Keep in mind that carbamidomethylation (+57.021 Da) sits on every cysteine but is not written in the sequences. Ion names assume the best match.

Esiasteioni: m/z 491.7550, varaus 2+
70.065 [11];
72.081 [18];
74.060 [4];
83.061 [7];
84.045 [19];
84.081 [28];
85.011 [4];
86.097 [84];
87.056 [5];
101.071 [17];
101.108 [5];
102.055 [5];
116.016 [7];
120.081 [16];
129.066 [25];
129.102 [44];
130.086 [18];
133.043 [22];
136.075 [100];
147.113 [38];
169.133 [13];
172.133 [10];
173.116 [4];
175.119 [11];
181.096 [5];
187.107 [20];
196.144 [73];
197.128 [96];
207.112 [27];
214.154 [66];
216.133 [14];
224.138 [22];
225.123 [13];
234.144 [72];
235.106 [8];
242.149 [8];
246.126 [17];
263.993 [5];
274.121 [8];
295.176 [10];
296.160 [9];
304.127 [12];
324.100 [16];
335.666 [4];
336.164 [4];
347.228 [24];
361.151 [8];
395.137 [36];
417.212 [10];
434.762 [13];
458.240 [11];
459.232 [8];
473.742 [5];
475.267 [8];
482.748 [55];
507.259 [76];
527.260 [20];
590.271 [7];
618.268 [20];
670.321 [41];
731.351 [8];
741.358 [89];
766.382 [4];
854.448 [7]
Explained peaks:
* 84.045 = immonium Q-NH3
* 84.081 = immonium K-NH3
* 86.097 = immonium L/I
* 101.071 = a1
* 101.108 = immonium K
* 129.102 = y1-H2O
* 130.086 = y1-NH3
* 133.043 = immonium C(cam)
* 136.075 = immonium Y
* 147.113 = y1
* 207.112 = AY-CO internal
* 214.154 = a2
* 216.133 = y2-H2O
* 224.138 = b2-H2O
* 225.123 = b2-NH3
* 234.144 = y2
* 235.106 = AY internal
* 242.149 = b2
* 246.126 = CI-CO internal
* 274.121 = CI internal
* 295.176 = b3-H2O
* 296.160 = b3-NH3
* 324.100 = YC internal
* 335.666 = y5^2+
* 347.228 = y3
* 361.151 = CIS internal
* 395.137 = AYC internal
* 458.240 = b4-H2O
* 482.748 = precursor-H2O^2+
* 507.259 = y4
* 618.268 = b5-H2O
* 670.321 = y5
* 731.351 = b6-H2O
* 741.358 = y6
* 854.448 = y7
Call: QIAYCISK, 99%
Elemental formula: C43H71N11O13S
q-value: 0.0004
Neutral mass: 981.495 Da
Stretches of unproven order: none

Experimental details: The sample was digested using trypsin. The instrument in this experiment was Q Exactive; ions were fragmented by HCD.